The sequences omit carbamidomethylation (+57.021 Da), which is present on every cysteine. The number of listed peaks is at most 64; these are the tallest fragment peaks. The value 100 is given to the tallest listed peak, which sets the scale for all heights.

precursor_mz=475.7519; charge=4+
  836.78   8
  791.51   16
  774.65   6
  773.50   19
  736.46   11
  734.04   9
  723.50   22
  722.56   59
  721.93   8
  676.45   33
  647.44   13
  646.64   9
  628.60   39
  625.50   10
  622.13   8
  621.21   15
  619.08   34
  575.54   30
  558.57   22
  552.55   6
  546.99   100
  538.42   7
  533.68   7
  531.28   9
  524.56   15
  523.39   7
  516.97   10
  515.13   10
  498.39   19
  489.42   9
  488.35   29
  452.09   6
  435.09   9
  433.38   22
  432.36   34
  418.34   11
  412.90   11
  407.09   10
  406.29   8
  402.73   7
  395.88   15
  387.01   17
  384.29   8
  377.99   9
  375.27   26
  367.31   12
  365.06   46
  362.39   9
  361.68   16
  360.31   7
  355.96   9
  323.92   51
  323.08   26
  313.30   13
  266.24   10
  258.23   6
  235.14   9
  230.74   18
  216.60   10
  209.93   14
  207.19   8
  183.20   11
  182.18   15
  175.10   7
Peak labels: 175.10: y1, 375.27: y3, 488.35: y4, 625.50: y5, 722.56: y6, 498.39: y8^2+, 546.99: y9^2+, 365.06: y9^3+, 575.54: y10^2+, 619.08: y11^2+, 676.45: y12^2+, 531.28: b5-18, 647.44: b6-17, 395.88: b8-18^2+, 313.30: a3 or y5^2+, 489.42: y4 13C, 723.50: y6 13C
Sequences that fit:
1. QVLHADSGPCLPHLLSR	confident
Modifications: only the fixed ones; Formula: C82H134N26O24S; Error: -0.0 ppm; Neutral mass: 1898.978 Da

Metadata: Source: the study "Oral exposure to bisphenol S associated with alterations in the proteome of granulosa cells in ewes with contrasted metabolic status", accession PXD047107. Biological source: Ovis aries. Experimental condition: strain: Ile-de-France; material: granulosa cells from preovulatory follicles; fraction: gel band 1. The enzyme used for digestion was trypsin. The instrument used was LTQ Orbitrap Velos. Expect fragment mass errors of up to 0.5 m/z.